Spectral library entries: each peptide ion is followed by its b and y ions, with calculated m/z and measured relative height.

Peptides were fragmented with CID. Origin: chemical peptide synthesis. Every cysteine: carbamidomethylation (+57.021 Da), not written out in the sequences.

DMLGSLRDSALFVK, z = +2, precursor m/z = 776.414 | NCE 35
246.181  7 (y2)
247.075  3 (b2)
393.250  10 (y3)
506.334  4 (y4)
523.750  5 (b10^2)
568.327  2 (y10^2)
577.371  2 (y5)
580.292  9 (b11^2)
596.838  7 (y11^2)
653.827  12 (b12^2)
664.403  17 (y6)
703.361  2 (b13^2)
718.900  100 (y13^2)
888.424  22 (b8)
935.531  5 (y8)
975.456  2 (b9)
1046.494  17 (b10)
1135.647  2 (y10)
1159.578  42 (b11)
1192.668  8 (y11)
1305.753  2 (y12)
1306.646  46 (b12)
1405.714  33 (b13)

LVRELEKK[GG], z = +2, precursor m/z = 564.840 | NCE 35
213.160  2 (b2)
261.156  63 (y1)
369.261  8 (b3)
370.719  2 (b6^2)
389.251  35 (y2)
434.766  2 (b7^2)
458.764  10 (y6^2)
498.303  13 (b4)
508.298  55 (y7^2)
518.293  11 (y3)
611.388  17 (b5)
631.377  6 (y4)
740.430  50 (b6)
760.420  6 (y5)
868.525  100 (b7)
916.521  6 (y6)

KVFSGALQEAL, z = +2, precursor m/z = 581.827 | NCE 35
203.139  7 (y2)
228.171  3 (b2)
332.182  4 (y3)
375.239  5 (b3)
416.240  1 (b8^2)
460.240  9 (y4)
462.271  6 (b4)
480.761  17 (b9^2)
516.280  100 (b10^2)
519.293  6 (b5)
573.324  20 (y5)
590.330  10 (b6)
644.361  2 (y6)
701.383  4 (y7)
703.414  15 (b7)
788.415  7 (y8)
831.472  19 (b8)
935.483  7 (y9)
960.515  21 (b9)
1031.552  15 (b10)

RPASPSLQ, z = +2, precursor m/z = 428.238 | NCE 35
147.076  34 (y1)
254.161  4 (b2)
260.160  11 (y2)
298.661  2 (b6^2)
325.198  4 (b3)
347.193  1 (y3)
355.203  8 (b7^2)
412.230  22 (b4)
444.245  20 (y4)
531.277  4 (y5)
596.315  17 (b6)
602.314  2 (y6)
709.399  100 (b7)

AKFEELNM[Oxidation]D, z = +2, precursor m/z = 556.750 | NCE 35
200.139  13 (b2)
281.080  25 (y2)
303.150  1 (b5^2)
347.208  6 (b3)
395.123  92 (y3)
416.714  3 (b7^2)
476.250  46 (b4)
490.231  76 (b8^2)
508.207  49 (y4)
521.232  9 (y8^2)
605.293  50 (b5)
637.250  34 (y5)
718.377  100 (b6)
766.292  5 (y6)
832.420  26 (b7)
913.361  35 (y7)
979.455  5 (b8)

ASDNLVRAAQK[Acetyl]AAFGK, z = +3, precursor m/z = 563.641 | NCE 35
204.134  6 (y2)
247.142  1 (y5^2)
274.103  3 (b3)
332.195  3 (y6^2)
351.203  22 (y3)
378.704  2 (b7^2)
388.146  5 (b4)
396.224  11 (y7^2)
414.222  11 (b8^2)
422.240  32 (y4)
431.743  11 (y8^2)
449.741  21 (b9^2)
467.261  4 (y9^2)
493.277  28 (y5)
501.230  21 (b5)
513.770  16 (b10^2)
545.312  57 (y10^2)
594.846  100 (y11^2)
598.823  45 (b11^2)
600.299  9 (b6)
634.341  41 (b12^2)
651.388  17 (y12^2)
663.382  19 (y6)
669.860  34 (b13^2)
708.410  27 (y13^2)
743.394  30 (b14^2)
756.400  3 (b7)
765.923  73 (y14^2)
771.905  17 (b15^2)
791.441  28 (y7)
809.439  16 (y15^2)
827.437  7 (b8)
862.478  5 (y8)
898.474  8 (b9)
933.515  3 (y9)
1026.533  3 (b10)

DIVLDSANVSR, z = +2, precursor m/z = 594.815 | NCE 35
175.119  2 (y1)
229.118  32 (b2)
262.151  21 (y2)
328.187  61 (b3)
361.219  10 (y3)
374.683  7 (y7^2)
431.225  5 (y8^2)
441.271  29 (b4)
475.262  29 (y4)
480.759  65 (y9^2)
537.301  6 (y10^2)
546.299  22 (y5)
556.298  16 (b5)
633.331  34 (y6)
643.330  12 (b6)
714.367  11 (b7)
748.358  100 (y7)
828.410  8 (b8)
861.442  93 (y8)
927.478  27 (b9)
960.511  42 (y9)
1014.510  11 (b10)

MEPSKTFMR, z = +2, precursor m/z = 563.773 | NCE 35
261.090  5 (b2)
385.205  1 (y6^2)
433.731  100 (y7^2)
453.228  2 (y3)
498.253  1 (y8^2)
554.276  18 (y4)
682.370  4 (y5)
769.403  4 (y6)
866.455  27 (y7)